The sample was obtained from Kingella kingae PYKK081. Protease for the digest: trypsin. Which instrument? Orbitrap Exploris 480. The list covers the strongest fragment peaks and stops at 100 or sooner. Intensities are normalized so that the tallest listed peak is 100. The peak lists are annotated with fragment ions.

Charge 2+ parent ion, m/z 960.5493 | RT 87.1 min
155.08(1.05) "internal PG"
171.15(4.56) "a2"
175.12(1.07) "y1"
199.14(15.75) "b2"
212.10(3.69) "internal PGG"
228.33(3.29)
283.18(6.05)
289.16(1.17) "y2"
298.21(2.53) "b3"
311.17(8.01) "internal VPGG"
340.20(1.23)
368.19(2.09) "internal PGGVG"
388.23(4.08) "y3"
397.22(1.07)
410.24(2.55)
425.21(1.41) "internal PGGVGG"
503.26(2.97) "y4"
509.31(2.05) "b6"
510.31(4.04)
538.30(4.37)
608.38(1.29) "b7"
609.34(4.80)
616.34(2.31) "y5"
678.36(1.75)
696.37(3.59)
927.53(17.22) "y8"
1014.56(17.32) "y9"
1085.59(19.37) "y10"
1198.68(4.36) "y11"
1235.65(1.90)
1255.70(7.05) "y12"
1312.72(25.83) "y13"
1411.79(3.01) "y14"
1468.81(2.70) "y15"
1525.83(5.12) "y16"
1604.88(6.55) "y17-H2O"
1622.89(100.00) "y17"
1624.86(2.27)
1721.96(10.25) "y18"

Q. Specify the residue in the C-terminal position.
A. It is arginine (R).

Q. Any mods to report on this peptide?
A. No.

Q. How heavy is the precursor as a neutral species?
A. 1919.084 Da, calculated as (m/z − 1.00728) × 2.

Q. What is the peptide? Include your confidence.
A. VVVPGGVGGLASPTLLDVNR
Confidence: 0.99
Close rivals: n/a

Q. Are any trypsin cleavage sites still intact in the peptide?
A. None present.